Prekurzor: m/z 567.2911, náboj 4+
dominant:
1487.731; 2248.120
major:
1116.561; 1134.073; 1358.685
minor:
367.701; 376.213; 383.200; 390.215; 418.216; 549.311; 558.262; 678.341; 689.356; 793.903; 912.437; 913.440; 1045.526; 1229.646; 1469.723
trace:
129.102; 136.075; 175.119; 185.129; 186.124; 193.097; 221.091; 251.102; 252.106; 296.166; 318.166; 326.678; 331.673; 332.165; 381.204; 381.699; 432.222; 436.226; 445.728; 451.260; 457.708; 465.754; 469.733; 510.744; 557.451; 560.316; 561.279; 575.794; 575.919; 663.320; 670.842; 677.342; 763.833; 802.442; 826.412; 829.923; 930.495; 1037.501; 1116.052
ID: QKHSQAVEELADQLEQT[+27.9949]KR [moderate]; or QKHSQAVEELADQLEQTK[+27.9949]R [very low]
Too few site-determining ions to place the modification firmly.
Protein's organism: Mus musculus
Ions assigned, assuming the first: y1 = 175.119 | LA internal = 185.129 | b6-H2O 2+ = 331.673 | b6-NH3 2+ = 332.165 | b3-H2O = 376.213 | b7-H2O 2+ = 381.204 | b7-NH3 2+ = 381.699 | b7 2+ = 390.215 | b8-H2O 2+ = 445.728 | y7 2+ = 465.754 | b9-NH3 2+ = 510.744 | y4 = 560.316 | b10 2+ = 575.794 | b6-NH3 = 663.320 | y11-H2O 2+ = 670.842 | y5 = 689.356 | y13 2+ = 793.903 | y6 = 802.442 | y7 = 930.495 | b9 = 1037.501 | y8 = 1045.526 | y9 = 1116.561 | y10 = 1229.646 | y11 = 1358.685 | y12-H2O = 1469.723 | y12 = 1487.731

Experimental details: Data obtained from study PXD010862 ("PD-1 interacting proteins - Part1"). This one is from Mus musculus. The study identifies proteins interacting with the coinhibitory receptor PD-1 in primary mouse CD4+ effector T cells by affinity purification of endogenously Twin-Strep-tagged PD-1 followed by mass spectrometry. Cells from PD-1-OST knock-in mice and from wild-type control mice were left unstimulated or treated with pervanadate for 2, 5 or 15 min, in three independent biological replicates. Conditions of this sample: material: CD4+ effector T cells; extract: Strep-Tactin affinity purification of PD-1 complexes. Peptides were produced with trypsin as the protease. Instrument = Orbitrap Fusion Lumos. Note that fragments of known charge are reported as if singly charged.